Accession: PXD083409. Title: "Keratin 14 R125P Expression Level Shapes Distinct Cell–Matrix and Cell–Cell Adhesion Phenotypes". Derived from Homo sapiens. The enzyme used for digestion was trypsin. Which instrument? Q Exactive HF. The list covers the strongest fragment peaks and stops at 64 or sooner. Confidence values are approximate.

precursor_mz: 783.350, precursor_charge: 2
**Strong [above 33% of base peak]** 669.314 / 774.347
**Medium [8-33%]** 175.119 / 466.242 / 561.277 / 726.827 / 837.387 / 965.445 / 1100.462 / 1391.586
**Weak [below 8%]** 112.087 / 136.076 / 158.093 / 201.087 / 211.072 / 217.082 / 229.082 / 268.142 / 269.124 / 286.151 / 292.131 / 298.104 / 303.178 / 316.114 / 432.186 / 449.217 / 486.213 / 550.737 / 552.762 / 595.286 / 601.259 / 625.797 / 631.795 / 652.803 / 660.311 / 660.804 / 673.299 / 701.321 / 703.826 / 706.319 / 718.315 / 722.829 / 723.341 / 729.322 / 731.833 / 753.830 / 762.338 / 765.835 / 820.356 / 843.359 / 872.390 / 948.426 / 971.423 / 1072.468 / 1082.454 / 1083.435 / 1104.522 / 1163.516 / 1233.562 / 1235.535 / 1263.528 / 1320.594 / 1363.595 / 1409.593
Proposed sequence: (+42.01)-ADSERQNQEYQR, probability 0.85
Chemical formula: C62H96N22O26
Calculated monoisotopic mass: 1564.6866 Da
Bonds covered: 11 of 11
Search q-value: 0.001
Protein match: Keratin, type I cytoskeletal 19 (KRT19, P08727)
Location: 354-365
Taxon: Homo sapiens
Observed mass: 1564.685 Da
Residues whose order the peaks leave open: none
Explained peaks: 669.314 -> y10(2+); 774.347 -> parent-H2O(2+); 175.119 -> y1; 1100.462 -> b9; 561.277 -> y8(2+); 466.242 -> y3; 965.445 -> y7; 726.827 -> y11(2+); 1391.586 -> b11; 837.387 -> y6; 1263.528 -> b10; 136.076 -> imm Y; 286.151 -> y2-NH3; 723.341 -> y5; 229.082 -> b2; 1104.522 -> y8-NH3; 595.286 -> y4; 1072.468 -> a9; 303.178 -> y2; 971.423 -> b8; 1363.595 -> a11; 601.259 -> b5; 660.804 -> y10-NH3(2+); 948.426 -> y7-NH3; 843.359 -> b7; 1320.594 -> y10-NH3; 625.797 -> y9(2+); 449.217 -> y3-NH3; 718.315 -> y11-NH3(2+); 112.087 -> imm R-NH3; 552.762 -> y8-NH3(2+); 211.072 -> b2-H2O; 158.093 -> y1-NH3; 820.356 -> y6-NH3; 660.311 -> y10-H2O(2+); 316.114 -> b3; 292.131 -> int. YQ; 1083.435 -> b9-NH3; 201.087 -> a2; 701.321 -> a6; 1235.535 -> a10; 550.737 -> b9(2+); 729.322 -> b6; 1082.454 -> b9-H2O; 1233.562 -> y9-NH3; 486.213 -> b8(2+); 217.082 -> int. SE; 298.104 -> b3-H2O; 706.319 -> y5-NH3